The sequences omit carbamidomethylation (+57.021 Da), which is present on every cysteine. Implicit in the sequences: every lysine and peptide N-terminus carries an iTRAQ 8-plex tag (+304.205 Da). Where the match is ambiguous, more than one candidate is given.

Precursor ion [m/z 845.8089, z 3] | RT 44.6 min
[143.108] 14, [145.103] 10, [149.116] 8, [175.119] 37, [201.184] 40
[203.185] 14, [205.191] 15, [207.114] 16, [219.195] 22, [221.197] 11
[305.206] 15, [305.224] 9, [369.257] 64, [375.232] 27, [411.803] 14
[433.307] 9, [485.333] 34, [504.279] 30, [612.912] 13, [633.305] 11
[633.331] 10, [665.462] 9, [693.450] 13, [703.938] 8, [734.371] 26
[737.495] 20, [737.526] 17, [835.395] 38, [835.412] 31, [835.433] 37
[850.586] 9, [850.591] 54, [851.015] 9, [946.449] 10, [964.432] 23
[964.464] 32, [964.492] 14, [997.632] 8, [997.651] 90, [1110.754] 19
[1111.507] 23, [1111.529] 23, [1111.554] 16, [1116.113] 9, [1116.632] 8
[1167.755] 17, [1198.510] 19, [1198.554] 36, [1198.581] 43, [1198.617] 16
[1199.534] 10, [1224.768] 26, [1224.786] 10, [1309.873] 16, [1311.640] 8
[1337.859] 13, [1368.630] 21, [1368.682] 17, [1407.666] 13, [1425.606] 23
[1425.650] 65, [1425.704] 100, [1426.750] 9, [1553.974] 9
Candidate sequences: {"KLFIGGLSFETTEESLR": 0.99}
Molecular formula: C101[13C]14H187N27[15N]2O34
Calculated monoisotopic mass: 2534.4206 Da
Mass error: -6.2 ppm
Explained intensity: 49%
Taxon: Felis catus
Peak labels:
  175.119 y1
  369.257 b1²⁺
  375.232 y3
  504.279 y4
  633.331 y5
  734.371 y6
  737.526 b1
  835.412 y7
  850.591 b2
  851.015 b10²⁺
  946.449 y8-H2O
  964.464 y8
  997.651 b3
  1110.754 b4
  1111.529 y9
  1116.113 b15-NH3²⁺
  1167.755 b5
  1198.554 y10
  1224.786 b6
  1311.640 y11
  1337.859 b7
  1368.682 y12
  1407.666 y13-H2O
  1425.704 y13
  1553.974 b9-H2O

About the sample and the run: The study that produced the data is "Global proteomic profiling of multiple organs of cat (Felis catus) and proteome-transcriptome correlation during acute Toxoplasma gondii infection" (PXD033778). In terms of species, the sample is from Felis catus. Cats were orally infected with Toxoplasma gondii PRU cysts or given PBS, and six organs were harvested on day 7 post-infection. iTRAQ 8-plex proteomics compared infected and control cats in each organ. Protein digestion was performed with trypsin. The mass spectrometer used for acquisition was TripleTOF 5600.